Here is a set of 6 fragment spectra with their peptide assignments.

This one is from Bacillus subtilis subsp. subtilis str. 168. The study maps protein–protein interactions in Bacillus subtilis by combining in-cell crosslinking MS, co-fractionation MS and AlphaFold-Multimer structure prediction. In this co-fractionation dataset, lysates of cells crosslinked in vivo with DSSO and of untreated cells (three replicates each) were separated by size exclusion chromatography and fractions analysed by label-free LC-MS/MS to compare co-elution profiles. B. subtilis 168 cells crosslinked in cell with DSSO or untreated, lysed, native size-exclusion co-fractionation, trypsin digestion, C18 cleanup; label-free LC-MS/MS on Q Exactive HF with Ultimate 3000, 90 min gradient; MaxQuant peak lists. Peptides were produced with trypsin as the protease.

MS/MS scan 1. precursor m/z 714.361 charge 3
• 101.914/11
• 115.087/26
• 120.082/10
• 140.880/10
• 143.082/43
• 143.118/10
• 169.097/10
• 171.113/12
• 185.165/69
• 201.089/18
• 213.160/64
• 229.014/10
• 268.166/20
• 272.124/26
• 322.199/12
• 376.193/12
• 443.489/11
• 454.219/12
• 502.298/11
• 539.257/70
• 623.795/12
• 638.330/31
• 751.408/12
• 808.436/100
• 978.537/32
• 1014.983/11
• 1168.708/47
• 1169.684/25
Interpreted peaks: 376.193 is y4, 539.257 is y5, 638.330 is y6, 751.408 is y7, 808.436 is y8, 978.537 is y10, 143.082 is b2, 272.124 is b3, 115.087 is a2, 143.118 is internal LG-CO, 171.113 is internal LG, 185.165 is internal LV-CO, 201.089 is internal AE, 213.160 is internal LV
Sequence: AAELGVYMAEQGIGLVYGGSR (0.90)
Molecular formula: C94H149N25O30S
Protein: LOG family protein YvdD (yvdD, O06986)
Protein's organism: Bacillus subtilis
Observed mass: 2140.061 Da
Stretches of unproven order: L4-Q11, G12-I13, G18-R21

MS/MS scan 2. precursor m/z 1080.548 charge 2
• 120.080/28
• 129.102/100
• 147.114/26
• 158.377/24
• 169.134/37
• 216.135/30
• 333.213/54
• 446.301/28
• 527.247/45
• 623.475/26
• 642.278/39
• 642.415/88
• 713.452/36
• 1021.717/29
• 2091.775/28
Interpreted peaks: 147.114 is y1, 333.213 is y3, 446.301 is y4, 642.415 is y6, 713.452 is y7, 527.247 is b5, 642.278 is b6, 129.102 is y1-H2O, 216.135 is internal SK, 120.080 is F immonium
Sequence: (-17.03)-QASKEDWETEFLAPVLSVK (0.90)
Molecular formula: C99H150N22O32
Protein: Gamma-glutamyl phosphate reductase (proA, P39821)
Protein's organism: Bacillus subtilis
Observed mass: 2159.081 Da
Stretches of unproven order: Q1-E5, W7-L12, P14-V15, S17-V18

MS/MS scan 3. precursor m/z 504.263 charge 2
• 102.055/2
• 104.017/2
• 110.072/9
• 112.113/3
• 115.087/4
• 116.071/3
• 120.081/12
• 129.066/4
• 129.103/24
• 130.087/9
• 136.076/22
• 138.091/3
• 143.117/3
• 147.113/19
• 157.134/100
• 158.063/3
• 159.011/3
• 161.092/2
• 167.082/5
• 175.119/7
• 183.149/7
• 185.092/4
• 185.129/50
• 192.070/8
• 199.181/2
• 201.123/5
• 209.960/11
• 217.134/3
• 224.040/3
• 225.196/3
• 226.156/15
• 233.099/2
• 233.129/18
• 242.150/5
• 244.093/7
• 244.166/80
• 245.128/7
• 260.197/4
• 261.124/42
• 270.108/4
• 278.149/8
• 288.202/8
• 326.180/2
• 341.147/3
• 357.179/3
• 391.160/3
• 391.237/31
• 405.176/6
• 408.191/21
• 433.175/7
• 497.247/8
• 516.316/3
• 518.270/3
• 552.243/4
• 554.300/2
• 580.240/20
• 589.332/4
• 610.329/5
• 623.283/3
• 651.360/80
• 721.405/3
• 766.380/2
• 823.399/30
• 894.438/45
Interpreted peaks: 147.113 is y1, 244.166 is y2, 391.237 is y3, 554.300 is y4, 651.360 is y5, 326.180 is y5^2+, 766.380 is y6, 823.399 is y7, 894.438 is y8, 185.129 is b2, 242.150 is b3, 357.179 is b4, 129.103 is y1-H2O, 130.087 is y1-NH3, 226.156 is y2-H2O, 157.134 is a2, 129.066 is internal AG, 217.134 is internal FP-CO, 233.129 is internal PY-CO, 244.093 is internal AGD, 245.128 is internal FP, 261.124 is internal PY, 270.108 is internal GDP, 341.147 is internal AGDP, 408.191 is internal PYF, 433.175 is internal GDPY, 120.081 is F immonium, 136.076 is Y immonium
Sequence: IAGDPYFPK (0.99)
Molecular formula: C49H70N10O13
Protein: Uncharacterized protein YwqG (ywqG, P96719)
Protein's organism: Bacillus subtilis
Observed mass: 1006.511 Da
Stretches of unproven order: none

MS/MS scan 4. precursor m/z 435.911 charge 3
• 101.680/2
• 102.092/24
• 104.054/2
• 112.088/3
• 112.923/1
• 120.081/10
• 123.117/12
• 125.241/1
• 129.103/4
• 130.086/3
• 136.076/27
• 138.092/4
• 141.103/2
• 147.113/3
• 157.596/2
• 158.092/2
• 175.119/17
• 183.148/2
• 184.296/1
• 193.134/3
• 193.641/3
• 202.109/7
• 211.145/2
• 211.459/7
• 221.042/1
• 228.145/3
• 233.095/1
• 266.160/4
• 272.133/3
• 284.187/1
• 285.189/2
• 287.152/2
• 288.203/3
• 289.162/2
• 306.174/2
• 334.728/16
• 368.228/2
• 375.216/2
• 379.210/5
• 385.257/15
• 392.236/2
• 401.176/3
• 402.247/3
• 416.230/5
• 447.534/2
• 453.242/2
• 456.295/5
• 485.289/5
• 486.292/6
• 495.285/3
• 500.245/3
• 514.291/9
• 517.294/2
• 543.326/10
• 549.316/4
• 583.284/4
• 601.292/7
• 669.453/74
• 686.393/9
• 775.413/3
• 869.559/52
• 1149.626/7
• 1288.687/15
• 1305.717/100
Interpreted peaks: 175.119 is y1, 289.162 is y2, 402.247 is y3, 549.316 is y4, 775.413 is y6, 1149.626 is y9, 228.145 is b2, 375.216 is b3, 266.160 is b4^2+, 379.210 is b6^2+, 158.092 is y1-NH3, 272.133 is y2-NH3, 514.291 is b4-NH3, 306.174 is b5-NH3^2+, 1305.717 is p, 112.088 is R-NH3 immonium, 120.081 is F immonium
Sequence: RAFRPEFINR (0.90)
Molecular formula: C59H92N20O14
Protein: Negative regulator of genetic competence ClpC/MecB (clpC, P37571)
Protein's organism: Bacillus subtilis
Observed mass: 1304.711 Da
Stretches of unproven order: P5-E6

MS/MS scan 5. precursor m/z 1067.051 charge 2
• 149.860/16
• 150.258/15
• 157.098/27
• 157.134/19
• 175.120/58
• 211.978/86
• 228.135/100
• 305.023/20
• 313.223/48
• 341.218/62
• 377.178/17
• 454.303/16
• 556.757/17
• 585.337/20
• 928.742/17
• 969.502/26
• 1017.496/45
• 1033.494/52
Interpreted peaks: 175.120 is y1, 377.178 is y3, 1033.494 is y9, 157.098 is b2, 228.135 is b3, 341.218 is b4, 454.303 is b5, 585.337 is b6, 969.502 is b10-H2O, 313.223 is a4
Sequence: GVAIIMVSSELPEILGM(+15.99)SDR (0.85)
Molecular formula: C91H157N23O31S2
Protein: Ribose import ATP-binding protein RbsA (rbsA, P36947)
Protein's organism: Bacillus subtilis
Observed mass: 2132.087 Da
Stretches of unproven order: G1-V2, V7-L11, P12-M17, S18-D19

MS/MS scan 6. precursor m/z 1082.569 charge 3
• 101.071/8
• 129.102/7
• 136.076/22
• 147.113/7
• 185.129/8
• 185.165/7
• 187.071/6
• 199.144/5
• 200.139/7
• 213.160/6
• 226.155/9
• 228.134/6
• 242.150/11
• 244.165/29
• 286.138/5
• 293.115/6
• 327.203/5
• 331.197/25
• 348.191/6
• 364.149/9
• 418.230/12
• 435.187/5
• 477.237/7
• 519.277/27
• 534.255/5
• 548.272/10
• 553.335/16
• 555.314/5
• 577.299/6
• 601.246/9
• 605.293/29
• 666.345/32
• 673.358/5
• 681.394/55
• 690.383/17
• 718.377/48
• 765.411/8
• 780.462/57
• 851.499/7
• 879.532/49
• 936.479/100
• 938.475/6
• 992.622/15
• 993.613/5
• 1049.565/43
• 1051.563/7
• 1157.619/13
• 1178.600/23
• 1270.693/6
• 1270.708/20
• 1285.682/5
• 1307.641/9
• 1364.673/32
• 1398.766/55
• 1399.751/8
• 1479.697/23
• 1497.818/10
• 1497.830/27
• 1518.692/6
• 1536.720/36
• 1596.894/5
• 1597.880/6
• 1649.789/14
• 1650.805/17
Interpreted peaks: 147.113 is y1, 244.165 is y2, 331.197 is y3, 418.230 is y4, 519.277 is y5, 666.345 is y6, 765.411 is y7, 936.479 is y9, 1049.565 is y10, 1178.600 is y11, 1307.641 is y12, 1364.673 is y13, 1479.697 is y14, 1536.720 is y15, 1649.789 is y16, 185.129 is b2, 348.191 is b3, 477.237 is b4, 548.272 is b5, 605.293 is b6, 718.377 is b7, 1157.619 is b11, 1270.708 is b12, 1398.766 is b13, 1497.830 is b14, 1596.894 is b15, 129.102 is y1-H2O, 226.155 is y2-H2O, 577.299 is a6, 690.383 is a7, 185.165 is internal VL-CO, 187.071 is internal GE, 199.144 is internal VV, 200.139 is internal QV-CO, 213.160 is internal VL, 228.134 is internal QV, 242.150 is internal LQ, 286.138 is internal IGD, 293.115 is internal YE, 327.203 is internal QVV, 364.149 is internal AYE, 435.187 is internal AYEA, 553.335 is internal PKDVL, 681.394 is internal PKDVLQ, 101.071 is Q immonium, 136.076 is Y immonium, 1650.805 is y16 isotope
Sequence: LAYEAGIPKDVLQVVIGDGEEIGNVFTSSPK (0.99)
Molecular formula: C146H233N35O48
Protein: Succinate-semialdehyde dehydrogenase [NADP(+)] (gabD, P94428)
Protein's organism: Bacillus subtilis
Observed mass: 3244.685 Da
Stretches of unproven order: L1-A2, P8-V11, G23-N24